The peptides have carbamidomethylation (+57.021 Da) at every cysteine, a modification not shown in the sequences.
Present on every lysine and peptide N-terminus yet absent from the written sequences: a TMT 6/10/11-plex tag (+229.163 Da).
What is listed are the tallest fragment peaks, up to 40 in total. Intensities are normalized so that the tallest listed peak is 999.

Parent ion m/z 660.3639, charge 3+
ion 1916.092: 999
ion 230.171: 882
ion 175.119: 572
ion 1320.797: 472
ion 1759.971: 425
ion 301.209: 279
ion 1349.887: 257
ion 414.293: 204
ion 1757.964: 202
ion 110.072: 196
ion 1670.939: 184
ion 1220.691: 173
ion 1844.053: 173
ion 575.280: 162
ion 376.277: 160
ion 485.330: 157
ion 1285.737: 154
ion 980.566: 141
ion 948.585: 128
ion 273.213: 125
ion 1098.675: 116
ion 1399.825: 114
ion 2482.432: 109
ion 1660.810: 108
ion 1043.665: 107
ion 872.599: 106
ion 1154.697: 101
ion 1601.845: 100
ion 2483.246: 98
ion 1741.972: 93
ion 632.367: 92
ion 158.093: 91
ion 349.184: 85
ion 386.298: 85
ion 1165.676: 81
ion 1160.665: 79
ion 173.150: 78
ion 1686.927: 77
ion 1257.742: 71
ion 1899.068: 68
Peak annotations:
- 158.09: y1-17
- 175.12: y1
- 230.17: tag ion
- 273.21: a1
- 301.21: b1
- 386.30: a2
- 414.29: b2
- 1285.74: b8-64
Best candidate: AIEKMNGM(ox)LLNDR
Posterior probability: 45%
Other contenders: AIEKM(ox)NGMLLNDR (40%)

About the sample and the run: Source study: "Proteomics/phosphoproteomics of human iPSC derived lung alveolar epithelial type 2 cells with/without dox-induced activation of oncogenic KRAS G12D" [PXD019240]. The analysed material came from Homo sapiens. Sample details: strain: iPSC line with NKX2-1 GFP and SFTPC tdTomato reporters; material: iPSC-derived alveolar epithelial type 2 cells; genotype: doxycycline-inducible KRAS G12D in AAVS1; extract: whole proteome; tmt mix: doxycycline vs vehicle. The peptides result from digestion with trypsin. MS/MS acquired on Q Exactive HF-X. Multiply charged fragments may be listed at their singly charged m/z, since the data were charge-deconvoluted.